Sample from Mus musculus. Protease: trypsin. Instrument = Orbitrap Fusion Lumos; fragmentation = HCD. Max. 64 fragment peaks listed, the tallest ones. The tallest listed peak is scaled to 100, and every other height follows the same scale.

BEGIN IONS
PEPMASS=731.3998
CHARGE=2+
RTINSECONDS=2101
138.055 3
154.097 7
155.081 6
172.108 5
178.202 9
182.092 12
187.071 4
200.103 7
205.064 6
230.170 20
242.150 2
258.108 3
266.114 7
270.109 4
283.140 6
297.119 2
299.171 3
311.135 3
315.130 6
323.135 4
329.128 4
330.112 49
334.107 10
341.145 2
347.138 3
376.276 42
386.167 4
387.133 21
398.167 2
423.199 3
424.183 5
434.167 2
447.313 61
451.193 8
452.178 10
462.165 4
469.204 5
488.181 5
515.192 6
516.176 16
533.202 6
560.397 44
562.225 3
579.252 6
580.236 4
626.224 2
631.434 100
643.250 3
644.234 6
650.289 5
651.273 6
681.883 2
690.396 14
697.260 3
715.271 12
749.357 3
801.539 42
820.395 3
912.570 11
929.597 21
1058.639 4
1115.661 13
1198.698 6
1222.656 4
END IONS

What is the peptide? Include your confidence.
QAM[Oxidation]GEQAVALAK[TMT6plex] (near certain, 99%)

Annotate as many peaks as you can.
a2 172.108
b2-H2O 182.092
int. GE 187.071
b2 200.103
int. M[Oxidation]G 205.064
intact tag 230.170
int. AVA 242.150
int. EQ 258.108
b3-CH4SO 283.140
int. GEQ-H2O 297.119
int. QAV 299.171
int. GEQ 315.130
b3-H2O 329.128
b3-NH3 330.112
int. M[Oxidation]GE 334.107
b3 347.138
y1 376.276
int. GEQA 386.167
b4-NH3 387.133
y2 447.313
int. M[Oxidation]GEQ 462.165
b5-CH4SO 469.204
b5-H2O 515.192
b5-NH3 516.176
b5 533.202
y3 560.397
y4 631.434
b6-H2O 643.250
b6-NH3 644.234
b7-NH3 715.271
y6 801.539
y7-NH3 912.570
y7 929.597
y8 1058.639
y9 1115.661
y10-CH4SO 1198.698

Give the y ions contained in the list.
y1, y2, y3, y4, y6, y7, y8 and y9.

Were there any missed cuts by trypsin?
None present.